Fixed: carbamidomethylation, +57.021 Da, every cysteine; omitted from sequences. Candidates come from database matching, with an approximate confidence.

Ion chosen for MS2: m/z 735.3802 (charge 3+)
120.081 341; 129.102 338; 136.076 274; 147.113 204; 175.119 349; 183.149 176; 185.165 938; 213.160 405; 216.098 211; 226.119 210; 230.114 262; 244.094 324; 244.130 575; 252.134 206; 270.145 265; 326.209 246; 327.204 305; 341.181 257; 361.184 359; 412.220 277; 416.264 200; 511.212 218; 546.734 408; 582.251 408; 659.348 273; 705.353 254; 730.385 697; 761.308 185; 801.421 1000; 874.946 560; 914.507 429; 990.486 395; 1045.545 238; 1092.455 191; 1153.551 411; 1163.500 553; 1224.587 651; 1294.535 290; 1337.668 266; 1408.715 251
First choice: IVNEPTAAAIAYGLDKTDGER (prob. 99%)
Mods: none | Theoretical neutral mass: 2203.1121 Da | Mass error: +3.0 ppm | Matched intensity: 50% | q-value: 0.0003 | Protein: Endoplasmic reticulum chaperone BiP (KAR2, A0ABP0BN77) | Neutral mass: 2203.119 Da | Order taken from the database: I1-V2, P5-A8, G13-D15, K16-D18, G19-E20
Explained peaks:
175.119 y1
361.184 y3
705.353 y6
990.486 y9
1153.551 y10
1224.587 y11
1337.668 y12
1408.715 y13
874.946 y17++
213.160 b2
327.204 b3
185.165 a2
226.119 internal-TAA-H2O
244.130 internal-TAA
252.134 internal-PTA-H2O
270.145 internal-PTA
341.181 internal-PTAA
412.220 internal-PTAAA
136.076 imm(Y)

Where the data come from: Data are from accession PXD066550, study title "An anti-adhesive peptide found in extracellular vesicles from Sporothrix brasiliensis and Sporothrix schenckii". The sample material stems from Sporothrix sp. The digesting enzyme was trypsin. Tandem mass spectra were obtained on Orbitrap Exploris 480 by means of HCD fragmentation.